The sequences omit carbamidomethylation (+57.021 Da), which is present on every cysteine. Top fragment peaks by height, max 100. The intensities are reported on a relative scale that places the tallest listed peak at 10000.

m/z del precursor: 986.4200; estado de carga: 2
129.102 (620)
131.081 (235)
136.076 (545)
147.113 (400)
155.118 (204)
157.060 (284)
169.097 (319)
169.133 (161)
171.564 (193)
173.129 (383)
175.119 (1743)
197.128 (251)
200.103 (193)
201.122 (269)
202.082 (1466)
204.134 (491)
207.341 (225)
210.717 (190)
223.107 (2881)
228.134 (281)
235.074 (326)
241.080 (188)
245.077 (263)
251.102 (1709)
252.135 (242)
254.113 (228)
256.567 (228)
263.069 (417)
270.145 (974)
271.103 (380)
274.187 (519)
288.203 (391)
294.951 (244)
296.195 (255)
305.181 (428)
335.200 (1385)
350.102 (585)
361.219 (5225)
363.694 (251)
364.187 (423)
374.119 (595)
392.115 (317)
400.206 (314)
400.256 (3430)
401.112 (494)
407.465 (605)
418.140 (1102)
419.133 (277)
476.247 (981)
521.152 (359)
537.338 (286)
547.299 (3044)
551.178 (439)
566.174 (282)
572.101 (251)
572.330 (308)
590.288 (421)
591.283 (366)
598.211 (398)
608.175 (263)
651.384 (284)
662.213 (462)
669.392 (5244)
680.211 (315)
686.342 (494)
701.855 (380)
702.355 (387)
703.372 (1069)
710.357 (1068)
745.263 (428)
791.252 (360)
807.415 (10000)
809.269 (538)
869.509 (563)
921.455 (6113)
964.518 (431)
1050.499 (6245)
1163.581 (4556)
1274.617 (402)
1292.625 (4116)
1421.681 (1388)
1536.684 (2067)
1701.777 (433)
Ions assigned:
ion	m/z
y1 +R	175.119
y2 +V	274.187
y3 +S	361.219
y4 +W	547.299
y5 +Y	710.357
y6 +P	807.415
y7 +N	921.455
y8 +E	1050.499
y9 +I	1163.581
y10 +E	1292.625
y11 +E	1421.681
y12 +D	1536.684
b2 +NS	202.082
b5 +SM(+15.99)D	551.178
b6 +E	680.211
b7 +E	809.269
y10-H2O	1274.617
b3-H2O	271.103
b4-H2O	418.140
b6-H2O	662.213
b7-CH4SO	745.263
b7-H2O	791.252
int SM(+15.99)	235.074
int DE	245.077
int M(+15.99)D	263.069
int SM(+15.99)D	350.102
int DEE	374.119
int M(+15.99)DE	392.115
int M(+15.99)DEE	521.152
Y immonium	136.076
Leading candidate: NSSM(+15.99)DEEIENPYWSVR
Certainty: almost certain, 99%
Formula: C83H122N22O32S
Intensity explained: 63%
Cleavages seen: 13 of 15
Species: Homo sapiens
Order taken from the database: N1-S2, S3-M4

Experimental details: Organism: Homo sapiens. For digestion, trypsin was used. Dissociation method: HCD.